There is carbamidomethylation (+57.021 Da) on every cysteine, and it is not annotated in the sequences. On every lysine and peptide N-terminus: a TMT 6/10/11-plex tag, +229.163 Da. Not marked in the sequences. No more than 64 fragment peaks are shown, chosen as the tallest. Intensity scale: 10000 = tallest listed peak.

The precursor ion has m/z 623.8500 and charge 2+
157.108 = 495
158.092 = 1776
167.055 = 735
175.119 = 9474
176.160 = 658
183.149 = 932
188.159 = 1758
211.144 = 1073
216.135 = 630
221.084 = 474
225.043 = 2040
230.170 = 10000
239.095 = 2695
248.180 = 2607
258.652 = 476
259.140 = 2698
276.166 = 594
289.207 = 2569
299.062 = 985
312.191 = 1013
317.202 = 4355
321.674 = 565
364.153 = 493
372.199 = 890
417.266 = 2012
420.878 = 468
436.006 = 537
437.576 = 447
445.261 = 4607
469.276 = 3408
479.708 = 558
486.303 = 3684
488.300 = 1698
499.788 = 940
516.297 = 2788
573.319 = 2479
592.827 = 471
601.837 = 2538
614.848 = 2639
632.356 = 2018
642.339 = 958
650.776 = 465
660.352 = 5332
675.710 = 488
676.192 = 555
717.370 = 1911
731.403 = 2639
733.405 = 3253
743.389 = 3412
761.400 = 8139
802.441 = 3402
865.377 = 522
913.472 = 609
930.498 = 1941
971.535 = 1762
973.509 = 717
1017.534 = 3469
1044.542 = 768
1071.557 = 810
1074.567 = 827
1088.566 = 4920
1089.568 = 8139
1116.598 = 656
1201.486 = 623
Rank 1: SQAGSTPLTR
Chance of being right: 0.99
Formula: C49[13C]4H92N15[15N]O18
Theoretical neutral mass: 1245.6880 Da
Backbone bonds with an ion: 8 of 9
Precursor neutral mass: 1245.685 Da
Residues whose order the peaks leave open: P7-L8
Peak labels: 157.108 [y1-H2O]; 158.092 [y1-NH3]; 175.119 [y1]; 183.149 [internal-PL-CO]; 211.144 [internal-PL]; 230.170 [intact tag]; 259.140 [y2-NH3]; 276.166 [y2]; 289.207 [a1]; 312.191 [internal-TPL]; 317.202 [b1]; 417.266 [a2]; 445.261 [b2]; 469.276 [y4-NH3]; 486.303 [y4]; 488.300 [a3]; 516.297 [b3]; 573.319 [b4]; 614.848 [precursor-H2O(2+)]; 632.356 [a5]; 642.339 [b5-H2O]; 660.352 [b5]; 731.403 [y7]; 733.405 [a6]; 743.389 [b6-H2O]; 761.400 [b6]; 802.441 [y8]; 913.472 [y9-NH3]; 930.498 [y9]; 971.535 [b8]

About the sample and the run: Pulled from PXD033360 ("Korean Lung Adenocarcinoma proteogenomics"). The sample comes from Homo sapiens. Sample details: material: lung tissue; clinical group: never-smoker lung adenocarcinoma without EGFR or ALK alteration; extract: tryptic peptides, high-pH reversed-phase fraction, global proteome; fraction: 6. Cleavage enzyme: trypsin. The mass spectrometer used was Q Exactive, with HCD as the fragmentation method.